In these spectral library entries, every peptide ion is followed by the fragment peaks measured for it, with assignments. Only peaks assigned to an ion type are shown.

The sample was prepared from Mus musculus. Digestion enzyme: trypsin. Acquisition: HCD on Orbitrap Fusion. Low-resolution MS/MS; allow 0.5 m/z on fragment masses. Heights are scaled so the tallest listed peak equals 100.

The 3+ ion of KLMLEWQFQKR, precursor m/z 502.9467
159.08 62 imm W
175.14 59 y1
446.87 29 y6^2
497.37 100 p-18^3
568.06 29 y8^2
578.40 65 y4
633.49 66 y9^2
689.73 47 y10^2
706.43 34 y5
892.50 36 y6
929.41 4 b7
930.48 3 b7 13C
1004.54 6 y7-17
1005.46 3 y7-17 13C
1021.59 19 y7
1022.56 13 y7 13C
1134.69 13 y8
1135.63 8 y8 13C
Estimated confidence: confident, 99%

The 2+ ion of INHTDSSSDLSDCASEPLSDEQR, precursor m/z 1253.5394
175.17 17 y1
303.09 16 y2
347.20 6 b3-18
348.12 7 b3-17
365.22 23 b3
366.09 6 b3 13C
432.15 19 y3
433.26 5 y3 13C
466.23 11 b4
547.32 12 y4
581.33 14 b5
634.24 20 y5
635.35 7 y5 13C
650.37 8 b6-18
668.30 8 b6
738.22 7 b7-17
755.37 8 b7
844.47 73 y7
845.45 24 y7 13C
957.38 32 b9
958.42 16 b9 13C
1060.63 22 y9
1070.53 19 b10
1131.61 20 y10
1139.80 30 y21^2
1234.60 29 y11
1244.88 100 p-18^2
1349.66 9 y12
1350.58 8 y12 13C
1436.63 10 y13
1437.72 7 y13 13C
Estimated confidence: confident, 99%